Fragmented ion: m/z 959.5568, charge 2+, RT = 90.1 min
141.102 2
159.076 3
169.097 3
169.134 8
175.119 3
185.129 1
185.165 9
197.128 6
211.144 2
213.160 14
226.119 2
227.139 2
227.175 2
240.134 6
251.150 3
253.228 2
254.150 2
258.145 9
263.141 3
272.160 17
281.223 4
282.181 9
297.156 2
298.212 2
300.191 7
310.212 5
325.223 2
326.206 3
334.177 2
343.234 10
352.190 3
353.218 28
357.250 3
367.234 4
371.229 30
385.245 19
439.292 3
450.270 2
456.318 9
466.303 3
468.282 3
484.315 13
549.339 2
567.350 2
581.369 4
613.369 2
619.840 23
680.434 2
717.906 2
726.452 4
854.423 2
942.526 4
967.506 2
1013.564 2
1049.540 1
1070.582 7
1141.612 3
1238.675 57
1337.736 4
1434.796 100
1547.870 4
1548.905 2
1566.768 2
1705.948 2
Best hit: IVSALPVPAGASELEVIPR
Certainty: confident
Alternatives: nothing close
Mods: none
Calculated monoisotopic mass: 1917.0935 Da
Mass error: +2.9 ppm
Cleavages seen: 14 of 18
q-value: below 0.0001
Protein: Lipoprotein (MXAN_3102, Q1D7R8)
Location: 411-429
Organism: Myxococcus xanthus
Observed mass: 1917.099 Da
Annotated peaks: b15 (1434.796), y12 (1238.675), b4 (371.229), b4-H2O (353.218), y12 2+ (619.840), internal-SAL (272.160), b2 (213.160), b5 (484.315), a4 (343.234), a2 (185.165), b3-H2O (282.181), a5 (456.318), internal-VSA (258.145), internal-PV-CO (169.134), y10 (1070.582), b3 (300.191), internal-PV (197.128), internal-VSA-H2O (240.134), internal-LPV (310.212), y8 (942.526), y13 (1337.736), y15 (1547.870), y6 (726.452), b6 (581.369), y1 (175.119), internal-PA (169.097), internal-SA (159.076), b5-H2O (466.303), y11 (1141.612), internal-LP (211.144), y17 (1705.948), internal-PAGA (297.156), y14 2+ (717.906), y5 (613.369), y9 (1013.564), internal-PAG (226.119), internal-PA-CO (141.102), internal-SAL-H2O (254.150), b7 (680.434), internal-AL (185.129)

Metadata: The material is from Myxococcus xanthus DK 1622. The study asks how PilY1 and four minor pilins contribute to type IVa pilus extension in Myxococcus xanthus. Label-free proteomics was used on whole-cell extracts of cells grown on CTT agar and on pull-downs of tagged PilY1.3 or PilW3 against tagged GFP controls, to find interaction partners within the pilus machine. Recorded for this sample: strain: DK1622 derivative. The digesting enzyme was trypsin. Acquisition instrument: Q Exactive.